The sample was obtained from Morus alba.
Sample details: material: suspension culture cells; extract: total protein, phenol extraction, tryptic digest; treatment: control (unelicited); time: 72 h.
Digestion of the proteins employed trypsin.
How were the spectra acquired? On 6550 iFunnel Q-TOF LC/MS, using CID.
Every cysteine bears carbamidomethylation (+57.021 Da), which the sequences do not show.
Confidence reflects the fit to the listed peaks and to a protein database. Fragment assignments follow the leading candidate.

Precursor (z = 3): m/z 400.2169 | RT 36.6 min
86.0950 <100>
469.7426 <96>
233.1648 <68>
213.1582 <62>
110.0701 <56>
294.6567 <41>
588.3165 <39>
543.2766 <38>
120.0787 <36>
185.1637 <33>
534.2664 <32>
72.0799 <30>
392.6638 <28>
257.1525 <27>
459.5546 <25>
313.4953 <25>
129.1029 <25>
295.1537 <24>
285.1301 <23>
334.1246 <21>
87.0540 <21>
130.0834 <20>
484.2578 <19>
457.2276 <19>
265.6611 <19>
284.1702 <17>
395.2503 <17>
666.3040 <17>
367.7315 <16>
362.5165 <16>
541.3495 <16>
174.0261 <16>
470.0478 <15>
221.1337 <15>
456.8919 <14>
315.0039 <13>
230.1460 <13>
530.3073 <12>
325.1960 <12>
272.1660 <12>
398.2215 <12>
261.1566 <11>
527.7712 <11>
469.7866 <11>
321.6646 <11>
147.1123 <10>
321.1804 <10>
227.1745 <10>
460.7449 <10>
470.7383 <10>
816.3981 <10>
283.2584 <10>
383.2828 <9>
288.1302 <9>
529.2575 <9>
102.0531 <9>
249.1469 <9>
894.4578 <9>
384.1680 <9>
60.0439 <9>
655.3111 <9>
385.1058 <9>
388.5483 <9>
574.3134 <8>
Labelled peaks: 147.11 [y_1 +K]; 284.17 [y_2 +H]; 530.31 [y_4 +FV]; 469.74 [y_8++]; 313.50 [y_8+++]; 543.28 [y_9++ +F]; 261.16 [b_2 +LF]; 398.22 [b_3 +H]; 816.40 [b_7]; 129.10 [y_1-H2O]; 130.08 [y_1-NH3]; 321.66 [y_5-NH3++]; 534.27 [y_9-H2O++]; 233.16 [a_2]; 72.08 [V immonium]; 86.10 [L/I immonium]; 102.05 [E immonium]; 110.07 [H immonium]; 120.08 [F immonium]
Top hit: LFHAAEFVHK (confidence 0.99)
Formula: C58H83N15O13; Theoretical neutral mass: 1197.6295 Da; Error: -0.5 ppm; Bond coverage: 7 of 9; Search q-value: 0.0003; Measured neutral mass: 1197.629 Da